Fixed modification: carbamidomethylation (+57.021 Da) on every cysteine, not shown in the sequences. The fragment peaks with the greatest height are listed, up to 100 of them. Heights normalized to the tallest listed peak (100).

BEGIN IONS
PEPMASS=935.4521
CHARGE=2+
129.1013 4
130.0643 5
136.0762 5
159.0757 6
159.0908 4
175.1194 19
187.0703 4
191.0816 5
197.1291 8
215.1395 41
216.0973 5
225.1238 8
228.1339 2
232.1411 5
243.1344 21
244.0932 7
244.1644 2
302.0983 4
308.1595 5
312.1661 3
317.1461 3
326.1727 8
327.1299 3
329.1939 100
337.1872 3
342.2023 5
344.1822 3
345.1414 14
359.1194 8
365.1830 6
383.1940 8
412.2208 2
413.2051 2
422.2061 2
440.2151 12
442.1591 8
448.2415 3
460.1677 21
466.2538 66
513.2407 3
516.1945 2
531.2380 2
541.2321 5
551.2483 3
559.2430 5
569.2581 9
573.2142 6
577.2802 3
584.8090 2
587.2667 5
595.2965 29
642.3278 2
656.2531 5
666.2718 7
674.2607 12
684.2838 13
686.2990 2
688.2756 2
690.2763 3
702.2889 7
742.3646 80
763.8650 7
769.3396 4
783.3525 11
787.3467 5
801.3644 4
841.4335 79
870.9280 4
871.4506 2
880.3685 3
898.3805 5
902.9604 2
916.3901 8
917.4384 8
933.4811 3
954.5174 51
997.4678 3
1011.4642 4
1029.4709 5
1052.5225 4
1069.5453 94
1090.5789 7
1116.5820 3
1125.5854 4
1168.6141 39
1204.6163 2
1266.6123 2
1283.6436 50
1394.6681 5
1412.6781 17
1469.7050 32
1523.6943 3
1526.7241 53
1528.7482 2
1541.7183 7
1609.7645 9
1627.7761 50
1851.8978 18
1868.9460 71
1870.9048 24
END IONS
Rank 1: ELTGGEDVDIVFEHPGR, 0.99
Modified residues: none
Molecular formula: C81H124N22O29
Calculated monoisotopic mass: 1868.8905 Da
Matched intensity: 77%
Peak labels: {"329.1939": "y3", "1069.5453": "y9", "742.3646": "y6", "841.4335": "y7", "466.2538": "y4", "1526.7241": "y14", "954.5174": "y8", "1627.7761": "y15", "1283.6436": "y11", "215.1395": "a2", "1168.6141": "y10", "1469.7050": "y13", "595.2965": "y5", "243.1344": "b2", "175.1194": "y1", "1412.6781": "y12", "345.1414": "int TGGE", "684.2838": "b7-H2O", "440.2151": "b5-H2O", "783.3525": "b8-H2O", "1609.7645": "y15-H2O", "569.2581": "b6-H2O", "916.3901": "b9", "383.1940": "b4-H2O", "225.1238": "b2-H2O", "359.1194": "int GGED", "326.1727": "b3-H2O", "763.8650": "y14(2+)", "702.2889": "b7", "1541.7183": "b14", "244.0932": "int GGE", "159.0757": "int TG", "587.2667": "b6", "1029.4709": "b10", "232.1411": "y2", "1394.6681": "y12-H2O", "216.0973": "int TGG", "898.3805": "b9-H2O", "1052.5225": "y9-NH3", "1011.4642": "b10-H2O", "302.0983": "int GED", "801.3644": "b8", "187.0703": "int GE", "870.9280": "y16(2+)", "1523.6943": "b14-H2O", "448.2415": "y4-H2O", "344.1822": "b3", "577.2802": "y5-H2O", "312.1661": "y3-NH3", "584.8090": "y10(2+)", "642.3278": "y11(2+)", "1266.6123": "y11-NH3"}

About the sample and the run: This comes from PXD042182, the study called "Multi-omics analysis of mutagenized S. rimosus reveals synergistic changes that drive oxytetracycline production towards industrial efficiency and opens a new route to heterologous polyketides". The sample derives from Streptomyces rimosus subsp. rimosus. Sample conditions: material: cells. Proteins were proteolysed with trypsin. The instrument in this experiment was Q Exactive HF. Fragment peaks have been charge-reduced to 1+ wherever their charge could be determined.